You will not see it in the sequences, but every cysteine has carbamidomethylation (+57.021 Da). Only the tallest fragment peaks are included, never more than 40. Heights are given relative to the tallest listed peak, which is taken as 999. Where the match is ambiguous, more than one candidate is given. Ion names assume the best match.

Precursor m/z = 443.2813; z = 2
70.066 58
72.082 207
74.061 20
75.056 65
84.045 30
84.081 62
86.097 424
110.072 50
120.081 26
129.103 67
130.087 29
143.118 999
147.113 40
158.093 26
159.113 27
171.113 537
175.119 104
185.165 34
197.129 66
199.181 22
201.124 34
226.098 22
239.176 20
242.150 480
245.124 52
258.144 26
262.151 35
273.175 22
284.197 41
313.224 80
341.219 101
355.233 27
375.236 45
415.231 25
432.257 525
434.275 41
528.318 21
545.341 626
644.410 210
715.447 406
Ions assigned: y1+ 175.119 | y2+ 262.151 | y3+ 375.236 | y4+ 432.257 | y5+ 545.341 | y5++ 273.175 | y6+ 644.410 | y7+ 715.447 | b2+ 171.113 | b3+ 242.150 | b4+ 341.219 | y1-NH3+ 158.093 | y2-NH3+ 245.124 | y4-NH3+ 415.231 | y5-NH3+ 528.318 | a2+ 143.118 | a4+ 313.224 | parent-H2O++ 434.275 | int LS 201.124 | int GLS 258.144 | int IAV 284.197 | imm(V) 72.082 | imm(L/I) 86.097
Leading candidate: GIAVLGLSR
Match probability: 99%
Elemental formula: C39H72N12O11
Theoretical neutral mass: 884.5444 Da
Cleavages seen: 7 of 8
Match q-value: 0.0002
Precursor neutral mass: 884.548 Da

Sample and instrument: Origin (species): Burkholderia sp. H5.7(2011). Experimental condition: strain: SRS-46; genome: SAMN08567954; material: cells; treatment: uranyl nitrate; dose: 1000 µM uranium; time: 1 day; medium: 4 M medium with 0.04% yeast extract. The protein sample was treated with trypsin for digestion. What were the spectra measured on? Q Exactive.